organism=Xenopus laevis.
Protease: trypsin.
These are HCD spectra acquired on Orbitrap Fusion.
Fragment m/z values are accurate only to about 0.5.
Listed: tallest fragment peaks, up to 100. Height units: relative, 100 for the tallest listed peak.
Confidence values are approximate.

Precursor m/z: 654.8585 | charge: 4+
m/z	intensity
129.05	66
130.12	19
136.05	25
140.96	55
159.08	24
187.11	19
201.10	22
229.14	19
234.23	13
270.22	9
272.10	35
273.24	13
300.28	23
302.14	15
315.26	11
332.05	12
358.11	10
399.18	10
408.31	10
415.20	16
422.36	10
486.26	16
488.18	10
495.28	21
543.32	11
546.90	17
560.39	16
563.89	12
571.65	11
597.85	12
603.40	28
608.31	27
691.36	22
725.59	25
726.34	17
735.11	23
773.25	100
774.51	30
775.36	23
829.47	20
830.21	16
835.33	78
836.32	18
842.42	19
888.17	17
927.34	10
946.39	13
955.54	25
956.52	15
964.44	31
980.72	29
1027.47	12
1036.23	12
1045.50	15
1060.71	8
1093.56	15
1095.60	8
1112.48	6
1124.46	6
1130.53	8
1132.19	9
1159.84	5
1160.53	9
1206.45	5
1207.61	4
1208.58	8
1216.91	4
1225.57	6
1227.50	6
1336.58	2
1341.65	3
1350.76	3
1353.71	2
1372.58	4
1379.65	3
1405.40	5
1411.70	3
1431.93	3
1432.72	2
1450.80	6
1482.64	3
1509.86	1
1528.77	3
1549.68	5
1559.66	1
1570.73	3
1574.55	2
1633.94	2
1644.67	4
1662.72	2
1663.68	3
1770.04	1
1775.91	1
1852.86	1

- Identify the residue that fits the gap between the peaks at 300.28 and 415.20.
  The interval measures 114.92 and matches aspartate (D), residue mass 115.03.

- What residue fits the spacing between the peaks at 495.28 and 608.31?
  gap=113.03; residue=leucine or isoleucine (L/I); residue mass=113.08

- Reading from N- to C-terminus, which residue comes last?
  Lysine, i.e. K.

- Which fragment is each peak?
  m/z 234.23: y2 +SK
m/z 408.31: y4 +SS
m/z 495.28: y5 +S
m/z 608.31: y6 +I
m/z 964.44: y9 +QEV
m/z 546.90: y10^2 +K
m/z 603.40: y11^2 +L
m/z 725.59: y13^2 +DE
m/z 888.17: y16^2 +IIV
m/z 980.72: y18^2 +GK
m/z 1045.50: y19^2 +E
m/z 735.11: y20^3 +L
m/z 773.25: y21^3 +D
m/z 835.33: y22^3 +W
m/z 300.28: b2 +IW
m/z 415.20: b3 +D
m/z 842.42: b7
m/z 1411.70: b12
m/z 129.05: y1-18
m/z 1036.23: y19-18^2
m/z 272.10: a2
m/z 946.39: y9-18 or b16-18^2
m/z 955.54: b8 or b16^2
m/z 159.08: Imm-W

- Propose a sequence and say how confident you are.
  IWDLEGKIIVDELKQEVISSSSK
How sure: 0.99